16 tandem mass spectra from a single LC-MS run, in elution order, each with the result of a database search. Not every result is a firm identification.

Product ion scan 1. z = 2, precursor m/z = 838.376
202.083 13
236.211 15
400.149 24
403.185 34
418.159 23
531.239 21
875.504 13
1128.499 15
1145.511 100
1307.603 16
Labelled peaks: y10 at 1145.511, b4 at 418.159, b5 at 531.239, y10-17 at 1128.499, b4-18 at 400.149, internal-SN at 202.083
Candidates: {"TDSNIPDSNENVENK": 0.60}

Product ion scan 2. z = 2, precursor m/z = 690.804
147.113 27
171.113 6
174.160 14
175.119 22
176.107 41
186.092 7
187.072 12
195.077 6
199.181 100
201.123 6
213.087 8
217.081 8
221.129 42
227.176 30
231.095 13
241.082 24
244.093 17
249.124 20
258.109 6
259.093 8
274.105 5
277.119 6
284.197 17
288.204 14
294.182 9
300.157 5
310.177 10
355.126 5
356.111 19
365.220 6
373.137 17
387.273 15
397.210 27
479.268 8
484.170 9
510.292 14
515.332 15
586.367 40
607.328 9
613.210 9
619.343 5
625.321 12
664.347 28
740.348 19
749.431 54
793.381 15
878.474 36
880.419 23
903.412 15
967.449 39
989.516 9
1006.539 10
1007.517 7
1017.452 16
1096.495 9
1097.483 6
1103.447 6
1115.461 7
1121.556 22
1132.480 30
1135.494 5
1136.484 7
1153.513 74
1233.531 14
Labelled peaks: y1 at 147.113, y2 at 310.177, y3 at 397.210, y4 at 510.292, y5 at 625.321, y6 at 740.348, y7 at 903.412, y8 at 1017.452, y9 at 1132.480, y10 at 1233.531, b2 at 249.124, y9-17 at 1115.461, a2 at 221.129
Candidates: {"FTDNYDDISYK": 0.99}
Another precursor seems to contribute: EEDQEYAQVLR (2+), giving y1 at 175.119, b2 at 259.093, y2 at 288.204, y3 at 387.273, y4 at 515.332, y5 at 586.367, y6 at 749.431, y7 at 878.474, y8 at 1006.539, y9 at 1121.556

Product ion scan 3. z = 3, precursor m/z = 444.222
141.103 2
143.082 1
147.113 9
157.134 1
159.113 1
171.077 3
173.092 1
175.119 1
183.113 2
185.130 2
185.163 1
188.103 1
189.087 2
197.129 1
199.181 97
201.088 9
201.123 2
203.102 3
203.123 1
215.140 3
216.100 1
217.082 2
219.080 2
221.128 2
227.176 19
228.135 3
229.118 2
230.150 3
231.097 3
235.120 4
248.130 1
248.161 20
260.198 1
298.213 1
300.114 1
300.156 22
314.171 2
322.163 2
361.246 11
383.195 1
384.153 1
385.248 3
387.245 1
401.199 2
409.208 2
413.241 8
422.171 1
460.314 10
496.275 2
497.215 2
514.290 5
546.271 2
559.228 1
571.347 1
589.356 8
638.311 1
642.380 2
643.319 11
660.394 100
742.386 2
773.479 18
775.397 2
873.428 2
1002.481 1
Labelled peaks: y1 at 147.113, y3 at 409.208, y4 at 546.271, y5 at 643.319, y5(2+) at 322.163, y6 at 742.386, y7 at 873.428, b2 at 228.135
Candidates: {"INTEMVPHFDK": 0.90}

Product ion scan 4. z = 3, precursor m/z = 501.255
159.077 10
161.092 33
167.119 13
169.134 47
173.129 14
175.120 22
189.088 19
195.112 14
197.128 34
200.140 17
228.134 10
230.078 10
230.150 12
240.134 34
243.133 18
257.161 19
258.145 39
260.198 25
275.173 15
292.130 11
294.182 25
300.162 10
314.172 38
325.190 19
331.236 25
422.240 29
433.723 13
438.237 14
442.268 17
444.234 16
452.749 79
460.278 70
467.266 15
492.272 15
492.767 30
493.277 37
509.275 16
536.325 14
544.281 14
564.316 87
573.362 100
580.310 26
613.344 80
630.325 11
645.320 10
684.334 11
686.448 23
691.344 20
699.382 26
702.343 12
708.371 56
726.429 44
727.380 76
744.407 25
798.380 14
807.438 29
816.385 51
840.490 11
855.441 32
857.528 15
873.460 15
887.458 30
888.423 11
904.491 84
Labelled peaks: y1 at 175.120, y5 at 613.344, y6 at 726.429, b2 at 189.088, y4-17 at 509.275, a2 at 161.092, a3 at 292.130
Candidates: {"TSMNDNLISTHLR": 0.90}

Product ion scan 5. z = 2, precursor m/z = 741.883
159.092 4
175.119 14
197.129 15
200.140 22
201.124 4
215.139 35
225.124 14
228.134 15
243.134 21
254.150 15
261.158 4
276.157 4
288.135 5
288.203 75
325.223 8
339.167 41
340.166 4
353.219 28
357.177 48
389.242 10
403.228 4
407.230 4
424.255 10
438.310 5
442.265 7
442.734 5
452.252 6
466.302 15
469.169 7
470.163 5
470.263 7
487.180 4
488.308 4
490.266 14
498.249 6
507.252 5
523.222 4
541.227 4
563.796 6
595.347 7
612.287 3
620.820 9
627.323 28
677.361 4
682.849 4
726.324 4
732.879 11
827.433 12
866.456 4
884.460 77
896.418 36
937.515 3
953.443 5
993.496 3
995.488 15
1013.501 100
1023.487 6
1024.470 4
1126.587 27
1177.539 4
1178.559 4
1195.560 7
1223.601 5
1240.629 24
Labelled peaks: y1 at 175.119, y2 at 288.203, y3 at 403.228, y4 at 490.266, y5 at 627.323, y7 at 827.433, y8 at 884.460, y8(2+) at 442.734, y9 at 1013.501, y9(2+) at 507.252, y10 at 1126.587, y10(2+) at 563.796, y11 at 1240.629, y11(2+) at 620.820, y12(2+) at 677.361, b2 at 243.134, b3 at 357.177, b4 at 470.263, b9 at 993.496, b11 at 1195.560, y8-18 at 866.456, y9-18 at 995.488, y9-18(2+) at 498.249, y11-17 at 1223.601, b2-18 at 225.124, b3-18 at 339.167, b4-18 at 452.252, b7-17 at 726.324, b11-18 at 1177.539, a2 at 215.139, a4 at 442.265, prec-18(2+) at 732.879, internal-LN-28 at 200.140, internal-SI at 201.124, internal-LN at 228.134
Candidates: {"ELNIEGSIHSDLR": 0.99}

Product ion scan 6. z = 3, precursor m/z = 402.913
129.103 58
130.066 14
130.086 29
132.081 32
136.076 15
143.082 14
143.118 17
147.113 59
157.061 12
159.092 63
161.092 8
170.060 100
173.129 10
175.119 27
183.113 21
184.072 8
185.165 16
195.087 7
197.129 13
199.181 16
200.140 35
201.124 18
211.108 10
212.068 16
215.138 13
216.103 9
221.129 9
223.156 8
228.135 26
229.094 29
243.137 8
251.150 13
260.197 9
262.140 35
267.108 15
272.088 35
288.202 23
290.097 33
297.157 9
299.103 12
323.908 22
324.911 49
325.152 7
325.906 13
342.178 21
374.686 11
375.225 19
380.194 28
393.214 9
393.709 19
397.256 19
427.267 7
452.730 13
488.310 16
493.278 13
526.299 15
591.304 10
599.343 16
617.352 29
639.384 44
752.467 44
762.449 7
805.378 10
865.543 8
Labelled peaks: y1 at 147.113, y2 at 260.197, y3 at 397.256, y4 at 526.299, y5 at 639.384, y6 at 752.467, b2 at 228.135, b3 at 342.178, y1-18 at 129.103, y1-17 at 130.086, b2-17 at 211.108, b3-17 at 325.152, a2 at 200.140, internal-IEH at 380.194, internal-LIEH at 493.278
Candidates: {"LNNILIEHIK": 0.99}

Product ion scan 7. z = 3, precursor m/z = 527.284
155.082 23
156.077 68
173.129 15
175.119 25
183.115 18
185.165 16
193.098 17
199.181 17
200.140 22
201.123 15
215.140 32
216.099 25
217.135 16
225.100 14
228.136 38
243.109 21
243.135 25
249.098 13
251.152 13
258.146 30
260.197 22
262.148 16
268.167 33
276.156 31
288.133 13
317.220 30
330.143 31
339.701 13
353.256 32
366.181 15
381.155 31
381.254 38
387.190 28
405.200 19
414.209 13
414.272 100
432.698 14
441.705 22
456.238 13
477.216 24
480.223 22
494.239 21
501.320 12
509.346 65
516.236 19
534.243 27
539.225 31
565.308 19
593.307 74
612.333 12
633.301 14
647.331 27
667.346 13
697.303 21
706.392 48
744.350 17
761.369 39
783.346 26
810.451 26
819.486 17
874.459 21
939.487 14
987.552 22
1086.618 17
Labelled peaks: y2 at 276.156, y3 at 405.200, y4 at 534.243, y5 at 647.331, y6 at 761.369, y7 at 874.459, y8 at 987.552, y9 at 1086.618, y10(2+) at 612.333, b2 at 228.136, b4 at 494.239, b5 at 593.307, b6 at 706.392, b7 at 819.486, y2-18 at 258.146, y3-18 at 387.190, y4-18 at 516.236, y6-17 at 744.350, b4-17 at 477.216, a2 at 200.140, internal-EHV at 366.181, internal-NEH at 381.155, internal-NEHV at 480.223
Candidates: {"INEHVLLNLEEEK": 0.99}

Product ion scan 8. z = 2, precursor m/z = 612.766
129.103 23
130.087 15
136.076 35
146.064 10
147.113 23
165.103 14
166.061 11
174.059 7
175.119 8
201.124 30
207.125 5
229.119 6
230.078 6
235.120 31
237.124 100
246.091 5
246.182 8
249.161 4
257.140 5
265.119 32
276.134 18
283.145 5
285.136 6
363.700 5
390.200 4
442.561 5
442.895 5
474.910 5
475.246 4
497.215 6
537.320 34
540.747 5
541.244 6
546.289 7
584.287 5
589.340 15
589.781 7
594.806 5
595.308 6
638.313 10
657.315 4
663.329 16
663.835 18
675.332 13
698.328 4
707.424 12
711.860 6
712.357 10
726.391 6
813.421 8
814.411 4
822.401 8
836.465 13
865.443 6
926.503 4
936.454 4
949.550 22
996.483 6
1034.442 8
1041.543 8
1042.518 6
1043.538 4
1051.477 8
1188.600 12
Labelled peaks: y1 at 175.119, y4 at 546.289, y5 at 675.332, y6 at 822.401, y8 at 1051.477, b1 at 174.059, y5-18 at 657.315, y8-17 at 1034.442, a1 at 146.064
Candidates: {"[+42.0106]-MDNFEEIER": 0.90}

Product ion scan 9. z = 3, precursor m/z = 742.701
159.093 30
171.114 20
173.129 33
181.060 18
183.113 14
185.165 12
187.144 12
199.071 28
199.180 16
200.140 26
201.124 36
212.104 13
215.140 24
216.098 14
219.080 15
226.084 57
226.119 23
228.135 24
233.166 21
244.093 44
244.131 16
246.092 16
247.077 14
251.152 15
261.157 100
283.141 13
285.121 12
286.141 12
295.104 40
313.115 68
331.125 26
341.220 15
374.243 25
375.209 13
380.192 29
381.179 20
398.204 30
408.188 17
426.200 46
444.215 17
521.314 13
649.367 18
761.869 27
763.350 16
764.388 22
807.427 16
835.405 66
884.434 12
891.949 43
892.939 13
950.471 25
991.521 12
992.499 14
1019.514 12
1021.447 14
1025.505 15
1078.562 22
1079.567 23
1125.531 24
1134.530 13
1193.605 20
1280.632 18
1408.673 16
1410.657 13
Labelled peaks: y2 at 261.157, y3 at 374.243, y4 at 521.314, y5 at 649.367, y6 at 764.388, y7 at 950.471, y8 at 1078.562, y9 at 1193.605, y10 at 1280.632, y11 at 1408.673, y12(2+) at 761.869, y13(2+) at 835.405, y14(2+) at 891.949, b2 at 244.093, b3 at 331.125, b4 at 444.215, y2-17 at 244.131, b2-18 at 226.084, b3-18 at 313.115, b4-18 at 426.200, a2 at 216.098, internal-SL-28 at 173.129, internal-SL-18 at 183.113, internal-IN-28 at 200.140, internal-SL at 201.124, internal-IN at 228.135, imm W at 159.093, y8 iso1 at 1079.567
Candidates: {"ENSLLFNQSDKWDQFINK": 0.99}

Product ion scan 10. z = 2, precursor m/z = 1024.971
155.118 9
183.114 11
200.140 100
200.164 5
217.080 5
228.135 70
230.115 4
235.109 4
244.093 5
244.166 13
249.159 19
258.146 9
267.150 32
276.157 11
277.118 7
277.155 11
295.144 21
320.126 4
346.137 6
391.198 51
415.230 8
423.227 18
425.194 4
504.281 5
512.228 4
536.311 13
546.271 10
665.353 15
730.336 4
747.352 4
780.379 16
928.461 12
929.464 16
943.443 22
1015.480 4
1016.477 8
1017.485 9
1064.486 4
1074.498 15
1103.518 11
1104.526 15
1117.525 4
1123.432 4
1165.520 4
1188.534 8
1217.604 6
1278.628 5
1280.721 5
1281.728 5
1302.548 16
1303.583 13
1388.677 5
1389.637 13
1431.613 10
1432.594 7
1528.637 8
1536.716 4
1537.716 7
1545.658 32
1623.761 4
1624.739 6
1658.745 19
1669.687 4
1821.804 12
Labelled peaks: y2 at 276.157, y3 at 423.227, y4 at 536.311, y5 at 665.353, y6 at 780.379, y7 at 943.443, y8 at 1074.498, y9 at 1188.534, y11 at 1431.613, y12 at 1545.658, y13 at 1658.745, y14 at 1821.804, b2 at 228.135, b3 at 391.198, b4 at 504.281, y2-18 at 258.146, y12-17 at 1528.637, b6-17 at 730.336, a2 at 200.140, internal-NE at 244.093, internal-IY-28 at 249.159, internal-FE at 277.118, internal-IY at 277.155
Candidates: {"NIYLNENNMYDELFEK": 0.99}

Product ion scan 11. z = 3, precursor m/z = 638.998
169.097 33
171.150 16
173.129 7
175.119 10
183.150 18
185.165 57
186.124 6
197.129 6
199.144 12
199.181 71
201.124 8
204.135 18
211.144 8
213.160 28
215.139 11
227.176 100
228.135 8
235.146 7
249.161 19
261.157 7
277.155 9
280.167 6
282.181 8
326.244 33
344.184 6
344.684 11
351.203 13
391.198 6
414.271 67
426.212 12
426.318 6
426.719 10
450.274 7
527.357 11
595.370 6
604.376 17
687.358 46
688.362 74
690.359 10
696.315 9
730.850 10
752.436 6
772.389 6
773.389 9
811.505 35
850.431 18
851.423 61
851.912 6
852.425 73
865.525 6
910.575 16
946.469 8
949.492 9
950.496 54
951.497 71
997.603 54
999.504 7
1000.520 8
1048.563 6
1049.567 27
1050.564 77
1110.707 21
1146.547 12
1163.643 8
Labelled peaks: y2 at 261.157, y5 at 696.315, y7 at 946.469, y9 at 1146.547, y12(2+) at 730.850, y14(2+) at 851.912, b2 at 213.160, b9-18 at 951.497, a2 at 185.165
Candidates: {"LVELNSLAEHIFC[+57.0215]QNK": 0.90}
Another precursor seems to contribute: APLSVGNILPIGK (2+), giving b2 at 169.097, y2 at 204.135, b3 at 282.181, y4 at 414.271, y5 at 527.357, b8 at 752.436, y8 at 811.505, y9 at 910.575, y10 at 997.603

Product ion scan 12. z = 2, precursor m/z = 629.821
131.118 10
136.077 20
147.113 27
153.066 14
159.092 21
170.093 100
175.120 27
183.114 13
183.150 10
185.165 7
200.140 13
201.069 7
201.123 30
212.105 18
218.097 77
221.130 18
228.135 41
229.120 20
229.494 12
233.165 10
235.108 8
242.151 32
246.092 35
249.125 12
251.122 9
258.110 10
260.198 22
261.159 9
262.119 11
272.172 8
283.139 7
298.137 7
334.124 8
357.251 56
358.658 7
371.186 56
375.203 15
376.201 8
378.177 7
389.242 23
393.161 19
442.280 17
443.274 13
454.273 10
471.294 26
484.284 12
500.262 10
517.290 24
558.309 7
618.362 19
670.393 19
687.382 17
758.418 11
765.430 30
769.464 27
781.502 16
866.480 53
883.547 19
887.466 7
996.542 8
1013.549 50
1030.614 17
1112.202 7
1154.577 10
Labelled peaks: y1 at 147.113, y2 at 260.198, y3 at 357.251, y4 at 471.294, y5 at 618.362, y6 at 765.430, y7 at 866.480, y8 at 1013.549, b2 at 246.092, b3 at 393.161, y4-17 at 454.273, a2 at 218.097
Candidates: {"NMFTFFNPIK": 0.99}

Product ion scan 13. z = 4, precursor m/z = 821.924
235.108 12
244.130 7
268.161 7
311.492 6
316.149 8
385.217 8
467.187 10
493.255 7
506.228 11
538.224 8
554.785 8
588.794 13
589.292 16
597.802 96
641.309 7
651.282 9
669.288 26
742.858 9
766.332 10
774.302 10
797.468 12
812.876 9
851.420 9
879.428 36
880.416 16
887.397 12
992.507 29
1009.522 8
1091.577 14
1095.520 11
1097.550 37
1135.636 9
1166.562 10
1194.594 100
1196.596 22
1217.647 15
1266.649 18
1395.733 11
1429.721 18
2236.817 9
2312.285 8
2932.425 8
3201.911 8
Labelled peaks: y3 at 385.217, y7 at 887.397, y9 at 1097.550, y10 at 1194.594, y10(2+) at 597.802, b4 at 506.228, b5 at 669.288, b6 at 766.332, b7 at 879.428, b8 at 992.507, b9 at 1091.577, y10-18(2+) at 588.794, y10-17(2+) at 589.292, b5-18 at 651.282, b15-18(2+) at 880.416, a2 at 235.108, internal-DK at 244.130
Candidates: {"DFDKYPIIVDSNEQILSLPPIINC[+57.0215]DHTK": 0.90}

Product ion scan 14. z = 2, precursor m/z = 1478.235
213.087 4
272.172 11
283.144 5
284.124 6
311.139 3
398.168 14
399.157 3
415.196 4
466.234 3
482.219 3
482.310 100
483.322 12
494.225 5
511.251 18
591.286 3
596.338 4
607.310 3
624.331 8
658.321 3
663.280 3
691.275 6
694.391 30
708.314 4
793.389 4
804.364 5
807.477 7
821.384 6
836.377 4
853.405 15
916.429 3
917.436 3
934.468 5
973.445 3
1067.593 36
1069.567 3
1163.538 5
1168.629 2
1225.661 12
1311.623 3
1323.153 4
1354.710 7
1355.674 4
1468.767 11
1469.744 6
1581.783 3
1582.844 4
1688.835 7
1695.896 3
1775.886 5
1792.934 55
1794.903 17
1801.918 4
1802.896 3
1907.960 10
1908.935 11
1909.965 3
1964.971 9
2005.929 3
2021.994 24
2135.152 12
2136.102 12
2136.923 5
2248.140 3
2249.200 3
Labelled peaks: y2 at 272.172, y4 at 482.310, y6 at 694.391, y7 at 807.477, y9 at 1067.593, y10 at 1168.629, y11 at 1225.661, y12 at 1354.710, y13 at 1468.767, y15 at 1695.896, y16 at 1792.934, y17 at 1907.960, y18 at 2021.994, y20 at 2248.140, y24(2+) at 1323.153, b2 at 311.139, b7 at 821.384, b8 at 934.468, b10 at 1163.538, y16-17 at 1775.886, b6-17 at 691.275, b7-17 at 804.364, b8-17 at 917.436, a2 at 283.144, a7 at 793.389, prec-17(2+) at 1469.744, internal-PD at 213.087, internal-PDA at 284.124, internal-PDAN at 398.168, internal-PDANL at 511.251
Candidates: {"YFPDANLINDPNLNEGTPYLPDPLPR": 0.99}

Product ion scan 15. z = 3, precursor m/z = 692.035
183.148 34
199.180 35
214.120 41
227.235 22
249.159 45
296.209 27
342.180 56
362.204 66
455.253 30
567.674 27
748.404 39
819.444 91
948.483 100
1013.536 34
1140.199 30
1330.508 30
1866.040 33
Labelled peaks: y3 at 362.204, y6 at 748.404, y7 at 819.444, y8 at 948.483, b2 at 214.120, b3 at 342.180, b10 at 1013.536
Candidates: {"VNQIGSITEAIEAC[+57.0215]LLSQK": 0.90}

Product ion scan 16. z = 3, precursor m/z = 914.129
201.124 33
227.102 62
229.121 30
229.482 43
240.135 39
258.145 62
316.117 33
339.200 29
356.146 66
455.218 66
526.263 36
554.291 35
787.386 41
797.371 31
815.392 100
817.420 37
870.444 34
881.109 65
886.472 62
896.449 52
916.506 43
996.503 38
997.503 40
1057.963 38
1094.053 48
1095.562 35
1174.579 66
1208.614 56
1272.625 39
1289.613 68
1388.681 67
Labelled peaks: y7 at 817.420, y8 at 916.506, y10 at 1174.579, y11 at 1289.613, y12 at 1388.681, y19(2+) at 1094.053, y22(2+) at 1272.625, y23(3+) at 881.109, b4 at 455.218, b5 at 554.291, b9 at 996.503, b10 at 1095.562, y2-18 at 258.145, internal-EV-28 at 201.124, internal-PE at 227.102, internal-EV at 229.121, internal-PEE at 356.146, b9 iso1 at 997.503
Candidates: {"VPEEVAEELVEKVDEEVAEELVEK": 0.90}

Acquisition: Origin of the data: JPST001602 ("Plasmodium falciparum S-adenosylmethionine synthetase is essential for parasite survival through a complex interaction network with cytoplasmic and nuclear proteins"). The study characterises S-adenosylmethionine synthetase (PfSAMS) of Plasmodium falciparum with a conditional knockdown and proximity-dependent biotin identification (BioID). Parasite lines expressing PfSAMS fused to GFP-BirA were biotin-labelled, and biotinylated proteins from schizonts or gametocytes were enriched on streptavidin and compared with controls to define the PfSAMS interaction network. The sample: organism: Plasmodium falciparum; strain: NF54; extract: streptavidin pull-down of biotinylated proteins; method: nanoLC-MS/MS Orbitrap Exploris 480 DDA positive mode. The peptides result from digestion with trypsin. Ion dissociation was performed by HCD.